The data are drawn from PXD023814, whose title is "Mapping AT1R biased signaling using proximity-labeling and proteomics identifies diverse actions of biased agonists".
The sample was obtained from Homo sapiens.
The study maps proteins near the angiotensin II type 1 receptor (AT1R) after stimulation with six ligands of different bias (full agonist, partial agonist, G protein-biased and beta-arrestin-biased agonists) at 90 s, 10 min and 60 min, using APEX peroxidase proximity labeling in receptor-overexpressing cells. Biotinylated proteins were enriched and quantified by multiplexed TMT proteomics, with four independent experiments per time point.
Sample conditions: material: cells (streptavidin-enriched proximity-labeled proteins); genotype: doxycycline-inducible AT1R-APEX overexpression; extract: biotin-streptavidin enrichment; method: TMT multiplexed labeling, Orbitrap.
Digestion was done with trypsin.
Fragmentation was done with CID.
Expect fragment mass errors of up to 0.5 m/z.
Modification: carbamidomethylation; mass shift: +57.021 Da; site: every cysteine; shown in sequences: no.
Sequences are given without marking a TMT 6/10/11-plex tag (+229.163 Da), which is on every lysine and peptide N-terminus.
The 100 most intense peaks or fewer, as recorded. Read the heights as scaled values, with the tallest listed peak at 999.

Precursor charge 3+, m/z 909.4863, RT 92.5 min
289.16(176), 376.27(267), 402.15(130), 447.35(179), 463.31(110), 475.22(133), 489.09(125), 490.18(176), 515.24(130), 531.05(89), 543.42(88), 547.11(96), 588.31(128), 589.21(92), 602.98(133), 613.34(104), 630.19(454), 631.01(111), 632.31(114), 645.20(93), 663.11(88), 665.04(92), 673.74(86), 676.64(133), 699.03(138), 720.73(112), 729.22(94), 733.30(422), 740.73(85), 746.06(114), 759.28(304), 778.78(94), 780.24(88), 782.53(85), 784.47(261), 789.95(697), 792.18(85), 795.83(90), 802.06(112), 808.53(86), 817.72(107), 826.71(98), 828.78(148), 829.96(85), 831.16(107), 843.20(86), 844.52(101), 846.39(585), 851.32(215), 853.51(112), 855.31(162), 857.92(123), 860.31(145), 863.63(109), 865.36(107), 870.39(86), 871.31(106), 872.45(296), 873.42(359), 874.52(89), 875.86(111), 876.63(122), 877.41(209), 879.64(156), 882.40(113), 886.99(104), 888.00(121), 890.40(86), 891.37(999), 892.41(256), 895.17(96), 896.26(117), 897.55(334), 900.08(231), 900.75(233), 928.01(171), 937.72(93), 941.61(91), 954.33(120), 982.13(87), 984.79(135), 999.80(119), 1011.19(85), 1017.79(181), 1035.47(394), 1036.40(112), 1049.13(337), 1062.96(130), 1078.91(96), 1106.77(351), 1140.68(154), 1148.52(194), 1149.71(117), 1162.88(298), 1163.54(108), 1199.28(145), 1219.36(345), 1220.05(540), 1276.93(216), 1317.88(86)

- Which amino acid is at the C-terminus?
  It is arginine (R).

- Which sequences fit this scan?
  EHDLQEEELLLLYIEDLLNR (prob. 99%)

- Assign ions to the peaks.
  289.16  y2
402.15  y3
515.24  y4
630.19  y5
631.01  y5 13C
733.30  b10²⁺
759.28  y6
789.95  b11²⁺
846.39  b12²⁺
872.45  y7
873.42  y14²⁺
928.01  b13²⁺
1035.47  y8
1036.40  y8 13C
1049.13  b15²⁺
1106.77  b16²⁺
1148.52  y9
1149.71  y9 13C
1220.05  b18²⁺